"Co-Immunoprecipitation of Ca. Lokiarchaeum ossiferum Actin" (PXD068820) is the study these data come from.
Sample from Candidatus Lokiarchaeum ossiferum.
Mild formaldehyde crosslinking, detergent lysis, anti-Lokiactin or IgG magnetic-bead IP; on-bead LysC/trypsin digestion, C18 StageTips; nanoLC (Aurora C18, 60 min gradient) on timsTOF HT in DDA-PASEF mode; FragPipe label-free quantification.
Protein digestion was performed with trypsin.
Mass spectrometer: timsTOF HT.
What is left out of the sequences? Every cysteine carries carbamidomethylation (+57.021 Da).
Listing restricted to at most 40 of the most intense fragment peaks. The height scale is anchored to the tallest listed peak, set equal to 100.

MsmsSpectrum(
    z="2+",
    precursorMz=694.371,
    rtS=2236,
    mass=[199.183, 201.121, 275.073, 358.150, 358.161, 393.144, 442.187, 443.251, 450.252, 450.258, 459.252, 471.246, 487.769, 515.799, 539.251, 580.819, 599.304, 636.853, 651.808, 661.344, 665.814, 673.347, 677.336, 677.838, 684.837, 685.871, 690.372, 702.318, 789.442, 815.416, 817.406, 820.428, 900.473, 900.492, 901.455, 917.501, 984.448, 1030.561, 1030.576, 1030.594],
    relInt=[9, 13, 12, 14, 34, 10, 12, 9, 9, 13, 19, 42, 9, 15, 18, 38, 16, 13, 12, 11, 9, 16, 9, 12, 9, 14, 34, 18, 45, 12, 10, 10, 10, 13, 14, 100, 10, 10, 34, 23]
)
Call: DLEIQVCNLRK
Match confidence: 0.99
Modified residues: only the fixed ones; Formula: C58H102N18O19S; Theoretical neutral mass: 1386.7289 Da; Bond coverage: 5 of 10; Precursor neutral mass: 1386.727 Da
Peak assignments: 201.121 [a2], 358.161 [b3], 443.251 [a4], 459.252 [y7++], 471.246 [b4], 515.799 [y8++], 599.304 [b5], 636.853 [y10++], 673.347 [y5-NH3], 690.372 [y5], 789.442 [y6], 900.473 [y7-NH3], 917.501 [y7], 1030.576 [y8]